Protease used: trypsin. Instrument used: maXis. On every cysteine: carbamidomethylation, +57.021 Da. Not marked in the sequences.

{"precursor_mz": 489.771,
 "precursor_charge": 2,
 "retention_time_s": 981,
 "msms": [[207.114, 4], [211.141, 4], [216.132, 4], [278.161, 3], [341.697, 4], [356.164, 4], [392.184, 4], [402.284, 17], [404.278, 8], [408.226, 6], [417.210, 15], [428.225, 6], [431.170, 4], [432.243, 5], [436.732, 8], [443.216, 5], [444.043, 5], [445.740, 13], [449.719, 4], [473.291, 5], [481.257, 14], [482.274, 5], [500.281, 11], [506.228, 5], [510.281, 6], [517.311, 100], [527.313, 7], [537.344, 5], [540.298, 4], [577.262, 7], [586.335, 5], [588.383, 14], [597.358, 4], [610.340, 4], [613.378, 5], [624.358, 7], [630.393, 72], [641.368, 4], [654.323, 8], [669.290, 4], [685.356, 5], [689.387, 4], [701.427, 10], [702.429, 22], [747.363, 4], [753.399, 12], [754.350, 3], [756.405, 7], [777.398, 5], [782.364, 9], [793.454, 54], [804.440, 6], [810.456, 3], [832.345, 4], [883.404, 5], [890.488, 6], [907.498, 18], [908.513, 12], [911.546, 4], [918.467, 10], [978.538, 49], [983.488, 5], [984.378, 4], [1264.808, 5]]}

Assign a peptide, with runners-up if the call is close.
ANYIDKVR, 99%

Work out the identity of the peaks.
402.284 = y3 +KVR; 517.311 = y4 +D; 630.393 = y5 +I; 793.454 = y6 +Y; 907.498 = y7 +N; 577.262 = b5; 500.281 = y4-NH3; 613.378 = y5-NH3; 890.488 = y7-NH3; 445.740 = y7-NH3^2; 481.257 = parent-NH3^2; 978.538 = parent; 392.184 = YID internal; 506.228 = NYID internal